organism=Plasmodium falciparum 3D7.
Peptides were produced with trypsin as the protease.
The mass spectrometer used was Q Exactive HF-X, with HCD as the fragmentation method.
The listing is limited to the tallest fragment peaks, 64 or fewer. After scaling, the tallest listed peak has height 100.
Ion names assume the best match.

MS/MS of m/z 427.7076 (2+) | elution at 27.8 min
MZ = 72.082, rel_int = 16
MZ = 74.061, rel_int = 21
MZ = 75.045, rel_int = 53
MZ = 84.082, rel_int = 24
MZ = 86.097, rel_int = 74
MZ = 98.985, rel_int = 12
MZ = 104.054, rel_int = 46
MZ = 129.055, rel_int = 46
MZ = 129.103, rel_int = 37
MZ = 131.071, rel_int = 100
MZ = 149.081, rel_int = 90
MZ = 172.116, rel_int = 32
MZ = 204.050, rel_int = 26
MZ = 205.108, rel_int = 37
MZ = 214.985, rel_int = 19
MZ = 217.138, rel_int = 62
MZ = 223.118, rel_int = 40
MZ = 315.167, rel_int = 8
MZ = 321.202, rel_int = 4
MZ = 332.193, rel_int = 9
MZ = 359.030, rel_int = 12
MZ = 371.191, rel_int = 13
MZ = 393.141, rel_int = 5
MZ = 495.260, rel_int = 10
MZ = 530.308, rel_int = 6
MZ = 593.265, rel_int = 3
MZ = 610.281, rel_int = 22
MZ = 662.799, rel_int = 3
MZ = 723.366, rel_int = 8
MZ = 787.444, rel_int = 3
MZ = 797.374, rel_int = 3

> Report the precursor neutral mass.
853.401 Da, the result of (m/z minus 1.00728) times 2.

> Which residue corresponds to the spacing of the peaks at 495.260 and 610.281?
Between the peaks lies a gap of 115.021, matching aspartate (D), for which the residue mass is 115.027.

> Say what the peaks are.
{"y3 +NAK": 332.193, "y4 +Y": 495.260, "y5 +D": 610.281, "y6 +I": 723.366, "y1-H2O": 129.103, "y3-NH3": 315.167, "y5-NH3": 593.265, "a2": 217.138, "DYN internal": 393.141, "imm(K-NH3)": 84.082, "imm(L/I)": 86.097, "imm(M)": 104.054}

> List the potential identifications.
MIDYNAK (prob. 0.98)